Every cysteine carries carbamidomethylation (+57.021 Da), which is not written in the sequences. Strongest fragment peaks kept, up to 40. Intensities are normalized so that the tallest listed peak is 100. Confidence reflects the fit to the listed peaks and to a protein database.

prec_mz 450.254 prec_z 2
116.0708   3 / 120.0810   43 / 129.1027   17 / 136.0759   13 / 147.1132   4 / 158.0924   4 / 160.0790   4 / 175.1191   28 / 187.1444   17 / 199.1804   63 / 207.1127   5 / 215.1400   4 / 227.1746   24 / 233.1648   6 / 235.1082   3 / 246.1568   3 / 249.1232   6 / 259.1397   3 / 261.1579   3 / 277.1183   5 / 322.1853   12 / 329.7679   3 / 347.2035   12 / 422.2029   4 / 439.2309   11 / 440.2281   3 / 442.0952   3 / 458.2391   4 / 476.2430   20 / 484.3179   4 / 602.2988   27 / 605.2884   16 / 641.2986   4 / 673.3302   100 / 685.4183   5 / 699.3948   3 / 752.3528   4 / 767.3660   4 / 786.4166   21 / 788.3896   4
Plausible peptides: {"ILAYYTR": "firm"}
Modified residues: none
Elemental formula: C43H66N10O11
Monoisotopic mass: 898.4913 Da
Bonds covered: 5 of 6
Source protein: Apoptosis facilitator Bcl-2-like protein 14 (BCL2L14, Q9BZR8)
Observed mass: 898.493 Da
Marked peaks:
116.0708   3 = n/a / 120.0810   43 = n/a / 129.1027   17 = n/a / 136.0759   13 = imm. Y / 147.1132   4 = n/a / 158.0924   4 = y1-NH3 / 160.0790   4 = n/a / 175.1191   28 = y1 / 187.1444   17 = n/a / 199.1804   63 = a2 / 207.1127   5 = int AY-CO / 215.1400   4 = n/a / 227.1746   24 = b2 / 233.1648   6 = n/a / 235.1082   3 = int AY / 246.1568   3 = n/a / 249.1232   6 = n/a / 259.1397   3 = y2-NH3 / 261.1579   3 = n/a / 277.1183   5 = n/a / 322.1853   12 = n/a / 329.7679   3 = n/a / 347.2035   12 = n/a / 422.2029   4 = y3-NH3 / 439.2309   11 = y3 / 440.2281   3 = n/a / 442.0952   3 = n/a / 458.2391   4 = n/a / 476.2430   20 = n/a / 484.3179   4 = n/a / 602.2988   27 = y4 / 605.2884   16 = n/a / 641.2986   4 = n/a / 673.3302   100 = y5 / 685.4183   5 = n/a / 699.3948   3 = n/a / 752.3528   4 = n/a / 767.3660   4 = n/a / 786.4166   21 = y6 / 788.3896   4 = n/a

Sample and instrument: Species: Homo sapiens. Protease for the digest: trypsin. Fragmented using HCD.